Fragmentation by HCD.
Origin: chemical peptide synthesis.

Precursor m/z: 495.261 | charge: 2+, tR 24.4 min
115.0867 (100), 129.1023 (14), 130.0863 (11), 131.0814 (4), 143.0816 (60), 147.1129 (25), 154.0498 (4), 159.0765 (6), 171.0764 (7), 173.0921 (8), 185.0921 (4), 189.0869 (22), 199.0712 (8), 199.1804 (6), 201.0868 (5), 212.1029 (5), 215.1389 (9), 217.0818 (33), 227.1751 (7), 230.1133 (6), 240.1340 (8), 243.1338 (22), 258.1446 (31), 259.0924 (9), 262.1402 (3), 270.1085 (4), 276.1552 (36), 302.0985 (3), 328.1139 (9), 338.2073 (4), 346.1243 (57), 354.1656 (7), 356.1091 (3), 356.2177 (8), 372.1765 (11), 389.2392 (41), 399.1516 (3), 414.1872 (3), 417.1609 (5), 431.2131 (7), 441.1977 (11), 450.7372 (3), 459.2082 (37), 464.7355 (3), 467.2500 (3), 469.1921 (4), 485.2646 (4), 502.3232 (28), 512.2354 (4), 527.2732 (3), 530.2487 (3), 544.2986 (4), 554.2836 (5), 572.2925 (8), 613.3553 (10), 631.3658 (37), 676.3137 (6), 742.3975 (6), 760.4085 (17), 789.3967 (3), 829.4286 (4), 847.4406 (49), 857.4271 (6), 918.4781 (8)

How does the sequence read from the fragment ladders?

The precursor, m/z 495.261 with charge state 2+, has neutral mass 988.507 Da.

y-ion ladder, read starting at the C-terminus, from H2O plus a proton (19.018):
y1 147.1129: +128.0951 = K
y2 276.1552: +129.0423 = E
y3 389.2392: +113.0840 = L/I
y4 502.3232: +113.0840 = L/I
y5 631.3658: +129.0426 = E
y6 760.4085: +129.0427 = E
y7 847.4406: +87.0321 = S
y8 918.4781: +71.0375 = A
Gap from the last y ion to MH+: 71.04 = A

b series (read from the N-terminus; start 1.007, a proton):
b2 143.0816: +142.0743 = a gap consistent with A + A
b3 230.1133: +87.0317 = S

For the matched peptide, AASEELLEK, the calculated mass is 988.508 Da. The ladders do not distinguish L from I.

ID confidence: 99%
Peak assignments: 115.0867 [a2], 129.1023 [y1-H2O], 130.0863 [y1-NH3], 131.0814 [internal AS-CO], 143.0816 [b2], 147.1129 [y1], 159.0765 [internal AS], 189.0869 [internal SE-CO], 199.0712 [internal SE-H2O], 199.1804 [internal LL-CO], 212.1029 [b3-H2O], 215.1389 [internal EL-CO], 217.0818 [internal SE], 227.1751 [internal LL], 230.1133 [b3], 243.1338 [internal EL], 258.1446 [y2-H2O], 259.0924 [internal EE], 276.1552 [y2], 328.1139 [internal SEE-H2O], 338.2073 [internal ELL-H2O], 346.1243 [internal SEE], 354.1656 [internal EEL-H2O], 356.2177 [internal ELL], 372.1765 [internal EEL], 389.2392 [y3], 417.1609 [internal ASEE], 450.7372 [y8-H2O²⁺], 459.2082 [internal SEEL], 502.3232 [y4], 613.3553 [y5-H2O], 631.3658 [y5], 742.3975 [y6-H2O], 760.4085 [y6], 829.4286 [y7-H2O], 847.4406 [y7], 918.4781 [y8]